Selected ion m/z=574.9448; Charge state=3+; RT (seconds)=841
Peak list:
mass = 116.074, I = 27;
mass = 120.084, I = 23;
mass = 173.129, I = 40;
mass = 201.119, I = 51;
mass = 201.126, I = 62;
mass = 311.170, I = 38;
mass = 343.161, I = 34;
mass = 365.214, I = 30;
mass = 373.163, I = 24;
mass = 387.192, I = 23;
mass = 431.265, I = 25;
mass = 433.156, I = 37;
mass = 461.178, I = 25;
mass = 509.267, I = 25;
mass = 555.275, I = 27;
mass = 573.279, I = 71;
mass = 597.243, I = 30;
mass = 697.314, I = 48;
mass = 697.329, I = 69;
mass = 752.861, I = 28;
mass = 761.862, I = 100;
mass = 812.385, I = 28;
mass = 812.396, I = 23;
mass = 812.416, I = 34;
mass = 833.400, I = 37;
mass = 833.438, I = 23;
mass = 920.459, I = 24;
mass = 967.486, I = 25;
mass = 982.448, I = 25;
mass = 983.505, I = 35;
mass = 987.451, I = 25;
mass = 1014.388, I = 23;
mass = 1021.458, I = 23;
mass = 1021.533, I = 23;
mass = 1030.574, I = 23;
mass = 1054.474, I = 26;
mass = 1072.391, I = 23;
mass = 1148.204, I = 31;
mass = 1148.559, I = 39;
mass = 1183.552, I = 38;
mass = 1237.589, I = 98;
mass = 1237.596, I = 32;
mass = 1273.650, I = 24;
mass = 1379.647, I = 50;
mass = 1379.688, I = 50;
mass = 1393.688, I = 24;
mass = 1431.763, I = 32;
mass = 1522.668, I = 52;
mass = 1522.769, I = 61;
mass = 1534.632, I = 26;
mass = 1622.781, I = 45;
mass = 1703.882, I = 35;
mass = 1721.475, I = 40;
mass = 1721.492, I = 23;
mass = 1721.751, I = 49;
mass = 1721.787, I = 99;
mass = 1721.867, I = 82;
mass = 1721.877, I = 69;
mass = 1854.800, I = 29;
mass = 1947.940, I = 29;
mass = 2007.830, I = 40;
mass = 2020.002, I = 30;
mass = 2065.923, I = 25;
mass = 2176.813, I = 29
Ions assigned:
m/z 833.40: y7
m/z 920.46: y8
m/z 1237.59: y11
m/z 1393.69: y13
m/z 697.33: y13²⁺
m/z 761.86: y14²⁺
m/z 812.39: y15²⁺
m/z 201.13: b2
m/z 387.19: b4
m/z 573.28: b6
m/z 1237.60: b12
m/z 752.86: y14-H2O²⁺
m/z 555.28: b6-H2O
m/z 173.13: a2
m/z 120.08: F immonium
Sequences that fit:
  VTEGVSETSFLSKSDH (high)
Chemical formula: C73H115N19O29
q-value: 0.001

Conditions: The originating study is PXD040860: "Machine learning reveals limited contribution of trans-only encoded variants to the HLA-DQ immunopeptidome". The sample comes from Homo sapiens. Sample details: run type: fraction series; strain: IHW09052; material: HLA-homozygous B lymphoblastoid cells; medium: RPMI with 15% fetal bovine serum and sodium pyruvate; extract: HLA-DQ-bound peptides (SPVL3 antibody affinity eluate); fraction: RP-HPLC fraction 19. Prep note: protease digestion skipped. The mass spectrometer was TripleTOF 5600.